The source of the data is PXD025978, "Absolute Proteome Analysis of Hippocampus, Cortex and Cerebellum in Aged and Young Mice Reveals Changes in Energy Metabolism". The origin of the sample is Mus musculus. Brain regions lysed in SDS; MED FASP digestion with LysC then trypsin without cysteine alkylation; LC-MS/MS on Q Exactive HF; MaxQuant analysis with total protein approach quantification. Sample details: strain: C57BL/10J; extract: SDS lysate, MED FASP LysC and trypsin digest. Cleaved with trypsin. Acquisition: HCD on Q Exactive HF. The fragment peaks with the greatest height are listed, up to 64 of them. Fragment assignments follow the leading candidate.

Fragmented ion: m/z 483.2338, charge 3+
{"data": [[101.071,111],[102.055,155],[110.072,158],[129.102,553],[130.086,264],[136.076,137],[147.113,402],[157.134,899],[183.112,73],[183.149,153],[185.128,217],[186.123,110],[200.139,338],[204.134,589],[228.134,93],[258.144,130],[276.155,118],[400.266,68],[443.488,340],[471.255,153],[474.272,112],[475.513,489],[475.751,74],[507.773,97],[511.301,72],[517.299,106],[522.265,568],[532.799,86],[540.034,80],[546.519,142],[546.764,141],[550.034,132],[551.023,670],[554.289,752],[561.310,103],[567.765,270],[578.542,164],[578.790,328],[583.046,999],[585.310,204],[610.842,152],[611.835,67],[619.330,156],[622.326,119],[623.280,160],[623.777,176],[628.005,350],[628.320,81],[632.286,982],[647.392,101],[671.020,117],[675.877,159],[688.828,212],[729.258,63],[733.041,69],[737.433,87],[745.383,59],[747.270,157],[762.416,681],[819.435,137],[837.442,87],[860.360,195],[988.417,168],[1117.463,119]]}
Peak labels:
m/z 101.071: immonium Q
m/z 102.055: immonium E
m/z 129.102: y(1)-H2O
m/z 130.086: y(1)-NH3
m/z 147.113: y(1)
m/z 157.134: a(2)
m/z 185.128: b(2)
m/z 258.144: y(2)-H2O
m/z 276.155: y(2)
m/z 517.299: y(4)
m/z 567.765: y(9)++
m/z 623.280: y(10)-H2O++
m/z 623.777: y(10)-NH3++
m/z 632.286: y(10)++
m/z 688.828: y(11)++
Call: ALENCREDLQEK (99%)
Molecular formula: C58H98N18O23S
Precursor mass error: +1.6 ppm
Backbone bonds with an ion: 6 of 11
Protein: Carbonyl reductase [NADPH] 3 (Cbr3, Q8K354)
Species: Mus musculus
Measured neutral mass: 1446.680 Da
Stretches of unproven order: N4-D8, L9-Q10